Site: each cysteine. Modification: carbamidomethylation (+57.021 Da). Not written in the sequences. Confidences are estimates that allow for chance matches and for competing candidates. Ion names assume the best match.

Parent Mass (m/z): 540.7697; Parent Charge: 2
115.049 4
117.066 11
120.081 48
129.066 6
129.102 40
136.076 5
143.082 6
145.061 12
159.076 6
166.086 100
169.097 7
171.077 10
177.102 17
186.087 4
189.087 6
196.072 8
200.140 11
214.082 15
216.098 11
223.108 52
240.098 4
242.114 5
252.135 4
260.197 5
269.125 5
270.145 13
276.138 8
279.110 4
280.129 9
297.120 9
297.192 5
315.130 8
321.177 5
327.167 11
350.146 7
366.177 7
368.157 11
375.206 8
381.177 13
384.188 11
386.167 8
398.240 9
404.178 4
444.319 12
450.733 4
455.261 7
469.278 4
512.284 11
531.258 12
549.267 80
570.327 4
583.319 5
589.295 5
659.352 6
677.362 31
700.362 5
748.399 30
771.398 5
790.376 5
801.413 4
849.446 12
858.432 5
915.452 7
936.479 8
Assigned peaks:
ion	m/z
y1	166.086
y6	549.267
y2	223.108
imm. F	120.081
y7	677.362
y8	748.399
b3-H2O	214.082
y4	381.177
PAT internal	270.145
y9	849.446
b2	145.061
y6-H2O	531.258
TGG internal	216.098
a2	117.066
PATG internal	327.167
PATGG internal	384.188
AK internal	200.140
ST-H2O internal	171.077
TAKP internal	398.240
y3	280.129
b5-H2O	386.167
y10	936.479
b4-H2O	315.130
b11	915.452
PA internal	169.097
y7-H2O	659.352
TG internal	159.076
ST internal	189.087
b10	858.432
AKP internal	297.192
b8	700.362
b5	404.178
PAT-H2O internal	252.135
b9	801.413
GG internal	115.049
Potential peptides:
1. GSSTAKPATGGF (near certain)
Calculated mass: 1079.5247 Da

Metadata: Sample: Caenorhabditis elegans. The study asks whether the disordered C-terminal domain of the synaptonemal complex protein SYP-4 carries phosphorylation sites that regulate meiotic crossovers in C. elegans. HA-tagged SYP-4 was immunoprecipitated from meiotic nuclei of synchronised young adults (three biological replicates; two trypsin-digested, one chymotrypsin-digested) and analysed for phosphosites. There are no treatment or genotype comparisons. Sample conditions: strain: syp-4::ha(ie29); gfp::cosa-1(meIs8); genotype: HA-tagged SYP-4, GFP-tagged COSA-1; material: meiotic nuclei from germline; time: young adult (48 hours after L1); medium: peptone-enriched nematode growth medium with E. coli OP50; treatment: bait: anti-HA antibody (SYP-4::HA); extract: anti-HA immunoprecipitation, in-gel digestion. Protease for the digest: chymotrypsin.